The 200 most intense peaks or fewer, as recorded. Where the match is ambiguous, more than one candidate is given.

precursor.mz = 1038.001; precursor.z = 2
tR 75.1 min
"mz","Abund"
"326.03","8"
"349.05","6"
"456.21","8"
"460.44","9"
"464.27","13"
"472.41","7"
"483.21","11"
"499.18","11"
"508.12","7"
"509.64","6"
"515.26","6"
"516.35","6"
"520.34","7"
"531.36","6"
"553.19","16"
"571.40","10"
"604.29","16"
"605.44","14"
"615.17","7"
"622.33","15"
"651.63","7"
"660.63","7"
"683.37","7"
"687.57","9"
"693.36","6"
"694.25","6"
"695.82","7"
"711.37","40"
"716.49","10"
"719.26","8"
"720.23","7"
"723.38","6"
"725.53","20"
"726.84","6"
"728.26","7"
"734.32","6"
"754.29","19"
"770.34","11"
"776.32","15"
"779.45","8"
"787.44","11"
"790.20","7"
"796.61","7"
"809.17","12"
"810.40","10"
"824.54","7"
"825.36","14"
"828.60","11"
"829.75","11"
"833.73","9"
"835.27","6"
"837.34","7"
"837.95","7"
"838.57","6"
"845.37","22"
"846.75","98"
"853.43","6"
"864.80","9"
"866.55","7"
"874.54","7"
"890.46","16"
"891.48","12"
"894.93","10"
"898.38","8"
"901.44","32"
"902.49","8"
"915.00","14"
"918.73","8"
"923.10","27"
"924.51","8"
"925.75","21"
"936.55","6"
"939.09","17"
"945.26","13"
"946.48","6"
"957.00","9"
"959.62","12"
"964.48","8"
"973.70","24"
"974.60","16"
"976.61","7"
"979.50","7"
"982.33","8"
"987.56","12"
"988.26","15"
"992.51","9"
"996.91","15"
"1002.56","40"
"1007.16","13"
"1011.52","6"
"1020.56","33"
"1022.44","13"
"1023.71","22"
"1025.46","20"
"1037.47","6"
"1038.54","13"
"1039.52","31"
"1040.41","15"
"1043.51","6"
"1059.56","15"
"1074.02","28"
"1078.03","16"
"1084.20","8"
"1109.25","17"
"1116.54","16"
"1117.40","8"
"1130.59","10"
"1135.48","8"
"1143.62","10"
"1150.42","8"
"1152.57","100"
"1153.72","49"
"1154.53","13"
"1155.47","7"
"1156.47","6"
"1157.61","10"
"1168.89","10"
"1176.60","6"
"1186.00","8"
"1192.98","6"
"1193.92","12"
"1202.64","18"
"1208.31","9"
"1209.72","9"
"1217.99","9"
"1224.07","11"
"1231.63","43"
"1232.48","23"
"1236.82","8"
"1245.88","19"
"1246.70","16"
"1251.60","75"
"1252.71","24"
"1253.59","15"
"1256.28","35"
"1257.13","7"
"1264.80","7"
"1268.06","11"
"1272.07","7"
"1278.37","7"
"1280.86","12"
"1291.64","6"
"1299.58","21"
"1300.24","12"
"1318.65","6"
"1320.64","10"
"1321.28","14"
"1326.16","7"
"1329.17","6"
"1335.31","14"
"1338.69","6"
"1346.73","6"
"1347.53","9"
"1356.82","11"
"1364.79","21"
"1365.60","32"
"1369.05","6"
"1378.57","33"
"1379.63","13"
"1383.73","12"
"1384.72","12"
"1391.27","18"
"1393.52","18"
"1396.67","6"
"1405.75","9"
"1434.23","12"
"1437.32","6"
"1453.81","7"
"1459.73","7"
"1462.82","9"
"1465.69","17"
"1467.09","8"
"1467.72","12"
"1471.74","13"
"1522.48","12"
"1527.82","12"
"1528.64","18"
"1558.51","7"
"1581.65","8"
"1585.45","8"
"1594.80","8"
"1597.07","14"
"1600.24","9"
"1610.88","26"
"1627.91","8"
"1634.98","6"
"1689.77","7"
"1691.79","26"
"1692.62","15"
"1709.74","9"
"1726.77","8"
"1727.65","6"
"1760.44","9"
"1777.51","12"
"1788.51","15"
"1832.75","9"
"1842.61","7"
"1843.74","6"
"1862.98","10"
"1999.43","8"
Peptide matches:
1. LVGDYYIVDFNGDGVVDSK (prob. 99%)
PTMs: none | Formula: C94H139N21O32 | Monoisotopic mass: 2073.9895 Da | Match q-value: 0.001 | Neutral mass: 2073.987 Da
Ion assignments:
349.05,y3
604.29,y6
719.26,y7
776.32,y8
890.46,y9
1152.57,y11
1251.60,y12
1364.79,y13
1527.82,y14
1862.98,y17
711.37,b6
824.54,b7
1299.58,b11
1356.82,b12
1471.74,b13
1528.64,b14
1627.91,b15
1726.77,b16
1135.48,y11-NH3
1346.73,y13-H2O
693.36,b6-H2O
1020.56,b9-H2O
1338.69,b12-H2O
1453.81,b13-H2O
520.34,a5
683.37,a6
1153.72,y11 iso1
1252.71,y12 iso1
1727.65,b16 iso1

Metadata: Proteins were cut into peptides with trypsin. The peptide ions were fragmented by CID; the mass spectrometer was LTQ Orbitrap Velos. Low-resolution MS/MS; allow 0.5 m/z on fragment masses.